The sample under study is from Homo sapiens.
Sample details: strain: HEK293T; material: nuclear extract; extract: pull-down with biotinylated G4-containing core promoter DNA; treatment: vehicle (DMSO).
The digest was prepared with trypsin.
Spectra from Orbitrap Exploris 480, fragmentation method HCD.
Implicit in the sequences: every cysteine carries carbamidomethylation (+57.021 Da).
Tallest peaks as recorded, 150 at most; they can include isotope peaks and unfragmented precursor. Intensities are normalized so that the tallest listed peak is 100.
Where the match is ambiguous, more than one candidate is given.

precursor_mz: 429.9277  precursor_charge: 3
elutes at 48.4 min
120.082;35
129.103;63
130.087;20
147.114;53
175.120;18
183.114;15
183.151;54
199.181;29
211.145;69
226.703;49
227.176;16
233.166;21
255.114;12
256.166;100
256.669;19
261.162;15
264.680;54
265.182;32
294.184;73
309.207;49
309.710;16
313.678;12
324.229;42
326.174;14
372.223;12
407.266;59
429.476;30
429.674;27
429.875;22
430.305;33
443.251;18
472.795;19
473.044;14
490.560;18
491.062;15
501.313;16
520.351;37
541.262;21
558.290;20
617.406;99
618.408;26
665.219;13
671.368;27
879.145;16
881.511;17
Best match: KKDAIDPLLFK (98%)
Formula: C61H102N14O16
Mass error: +1.1 ppm
Share of listed intensity explained: 59%
Cleavages seen: 7 of 10
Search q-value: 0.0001
From protein: Bromodomain adjacent to zinc finger domain protein 1A (BAZ1A, Q9NRL2)
Protein positions: 181-191
Protein's organism: Homo sapiens
Precursor neutral mass: 1286.761 Da
Peak identities: 120.082 Imm-F, 129.103 b2(2+), 130.087 y1-NH3, 147.114 y1, 183.151 int. PL-CO, 199.181 int. LL-CO, 211.145 int. PL, 227.176 int. LL, 233.166 int. LF-CO, 261.162 int. LF, 294.184 y2, 309.207 y5(2+), 309.710 y5(2+) 13C, 324.229 int. PLL, 326.174 int. IDP, 372.223 b3, 407.266 y3, 520.351 y4, 617.406 y5, 618.408 y5 13C, 671.368 b6, 881.511 b8